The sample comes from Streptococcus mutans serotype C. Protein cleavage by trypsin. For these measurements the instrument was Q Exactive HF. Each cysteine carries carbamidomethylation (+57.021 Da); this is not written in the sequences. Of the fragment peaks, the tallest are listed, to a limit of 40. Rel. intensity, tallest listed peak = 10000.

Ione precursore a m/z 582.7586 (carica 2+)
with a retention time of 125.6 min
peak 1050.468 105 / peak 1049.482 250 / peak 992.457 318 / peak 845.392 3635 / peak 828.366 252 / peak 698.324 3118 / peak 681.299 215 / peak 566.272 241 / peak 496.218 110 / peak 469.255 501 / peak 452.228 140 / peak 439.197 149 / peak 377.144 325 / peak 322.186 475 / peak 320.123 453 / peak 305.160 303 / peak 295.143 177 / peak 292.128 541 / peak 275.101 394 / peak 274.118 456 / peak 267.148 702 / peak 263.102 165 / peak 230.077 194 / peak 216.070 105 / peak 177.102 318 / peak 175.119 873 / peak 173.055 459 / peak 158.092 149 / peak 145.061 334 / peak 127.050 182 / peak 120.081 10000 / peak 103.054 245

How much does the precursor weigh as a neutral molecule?
Neutral mass = 2 × (m/z − 1.00728) = 1163.503 Da.

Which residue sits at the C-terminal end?
The residue is arginine (R).

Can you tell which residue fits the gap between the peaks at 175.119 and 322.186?
The distance between the peaks is 147.067, which fits the residue mass of phenylalanine (F), 147.068.

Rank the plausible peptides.
N(deam)GFFDNFFR
Reliability: near certain, 98%
Alternatives: nothing close

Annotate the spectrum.
* 175.12 = y1
* 322.19 = y2
* 469.26 = y3
* 698.32 = y5
* 845.39 = y6
* 992.46 = y7
* 1049.48 = y8
* 173.06 = b2
* 320.12 = b3
* 158.09 = y1-NH3
* 305.16 = y2-NH3
* 452.23 = y3-NH3
* 566.27 = y4-NH3
* 681.30 = y5-NH3
* 828.37 = y6-NH3
* 145.06 = a2
* 292.13 = a3
* 230.08 = int(DN)
* 263.10 = int(FD)
* 267.15 = int(FF-CO)
* 295.14 = int(FF)
* 377.14 = int(FDN)
* 120.08 = F immonium

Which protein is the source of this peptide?
Glucosyltransferase-SI (gtfC, P13470), residues 1446 to 1454.

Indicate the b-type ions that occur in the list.
b2 and b3.

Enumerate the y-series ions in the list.
y1, y2, y3, y5, y6, y7 and y8.